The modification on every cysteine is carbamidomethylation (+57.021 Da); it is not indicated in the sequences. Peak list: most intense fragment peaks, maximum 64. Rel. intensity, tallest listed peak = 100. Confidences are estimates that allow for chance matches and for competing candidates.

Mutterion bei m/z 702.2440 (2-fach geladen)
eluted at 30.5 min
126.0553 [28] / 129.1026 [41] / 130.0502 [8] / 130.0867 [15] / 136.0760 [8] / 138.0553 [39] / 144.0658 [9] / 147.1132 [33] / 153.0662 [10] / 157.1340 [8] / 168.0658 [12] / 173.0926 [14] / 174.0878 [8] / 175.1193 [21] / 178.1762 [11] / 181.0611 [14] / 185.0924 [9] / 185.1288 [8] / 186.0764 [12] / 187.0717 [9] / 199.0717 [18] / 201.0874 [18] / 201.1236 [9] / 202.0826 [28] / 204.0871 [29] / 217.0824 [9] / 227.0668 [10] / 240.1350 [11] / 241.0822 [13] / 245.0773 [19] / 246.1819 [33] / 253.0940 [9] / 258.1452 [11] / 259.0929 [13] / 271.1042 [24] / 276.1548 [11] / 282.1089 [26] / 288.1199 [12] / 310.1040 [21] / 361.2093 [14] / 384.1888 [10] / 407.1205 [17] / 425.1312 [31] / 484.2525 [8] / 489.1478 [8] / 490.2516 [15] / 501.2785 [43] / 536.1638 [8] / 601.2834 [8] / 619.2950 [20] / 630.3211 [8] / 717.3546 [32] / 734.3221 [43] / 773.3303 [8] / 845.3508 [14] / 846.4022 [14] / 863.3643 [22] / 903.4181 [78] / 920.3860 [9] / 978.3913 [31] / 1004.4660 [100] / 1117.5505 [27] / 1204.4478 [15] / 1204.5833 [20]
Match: ES[Phospho]EDEDEEDVK
Match confidence: very high, 99%
PTMs: phosphorylation on S2
Calculated monoisotopic mass: 1402.4661 Da
Mass error: +5.2 ppm
Intensity explained: 25%
Bond coverage: 8 of 10
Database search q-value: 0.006
Protein match: Nucleophosmin (Npm1, Q61937)
Measured neutral mass: 1402.473 Da
Residues the ladder does not order: E1-E3
Ion assignments:
129.1026 → y1-H2O
130.0867 → y1-NH3
147.1132 → y1
199.0717 → b2-H3PO4
246.1819 → y2
361.2093 → y3
489.1478 → internal-EDED
490.2516 → y4
601.2834 → y5-H2O
619.2950 → y5
734.3221 → y6
845.3508 → y7-H2O
863.3643 → y7
978.3913 → y8

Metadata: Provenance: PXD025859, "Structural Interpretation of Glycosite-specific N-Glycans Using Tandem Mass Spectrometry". The digesting enzyme was trypsin. Spectra from Orbitrap Fusion Lumos, fragmentation method HCD.